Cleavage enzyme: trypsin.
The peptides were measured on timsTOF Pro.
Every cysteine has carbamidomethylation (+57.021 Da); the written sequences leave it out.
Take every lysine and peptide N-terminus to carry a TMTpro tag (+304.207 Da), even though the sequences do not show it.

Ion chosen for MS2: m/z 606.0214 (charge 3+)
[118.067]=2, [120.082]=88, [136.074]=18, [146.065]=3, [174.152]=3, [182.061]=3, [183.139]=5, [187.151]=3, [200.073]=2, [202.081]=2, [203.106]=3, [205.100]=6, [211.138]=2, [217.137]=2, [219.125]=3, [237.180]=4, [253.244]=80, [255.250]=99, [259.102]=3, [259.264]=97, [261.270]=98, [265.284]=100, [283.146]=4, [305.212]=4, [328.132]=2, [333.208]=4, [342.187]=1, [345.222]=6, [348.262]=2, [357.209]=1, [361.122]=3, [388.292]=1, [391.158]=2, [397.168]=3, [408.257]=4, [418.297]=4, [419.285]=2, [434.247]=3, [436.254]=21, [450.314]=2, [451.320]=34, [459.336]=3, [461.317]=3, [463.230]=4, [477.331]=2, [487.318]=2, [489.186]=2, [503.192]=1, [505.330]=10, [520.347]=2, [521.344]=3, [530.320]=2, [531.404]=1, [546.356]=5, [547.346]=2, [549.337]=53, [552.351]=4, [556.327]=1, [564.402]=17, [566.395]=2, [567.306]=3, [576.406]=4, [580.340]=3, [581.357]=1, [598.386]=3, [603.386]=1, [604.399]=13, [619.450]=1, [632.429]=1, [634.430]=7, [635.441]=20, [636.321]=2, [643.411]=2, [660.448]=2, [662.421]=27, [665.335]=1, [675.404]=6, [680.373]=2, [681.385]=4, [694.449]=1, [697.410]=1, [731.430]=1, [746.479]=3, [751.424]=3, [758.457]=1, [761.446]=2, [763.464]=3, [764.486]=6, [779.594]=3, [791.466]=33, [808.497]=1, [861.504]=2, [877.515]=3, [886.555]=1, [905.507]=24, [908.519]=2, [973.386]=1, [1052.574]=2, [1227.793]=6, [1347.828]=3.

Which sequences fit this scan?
{"MIIENFEALK": 0.99}

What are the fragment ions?
451.32 y1 | 564.40 y2 | 635.44 y3 | 764.49 y4 | 436.25 b1 | 549.34 b2 | 662.42 b3 | 791.47 b4 | 905.51 b5 | 1052.57 b6 | 746.48 y4-H2O | 408.26 a1 | 521.34 a2 | 634.43 a3 | 763.46 a4 | 877.52 a5 | 391.16 int ENF | 120.08 immonium F | 305.21 cleaved tag

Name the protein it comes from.
RNA-binding protein 26 (Rbm26, A0A9J7JAC0), residues 5 to 14.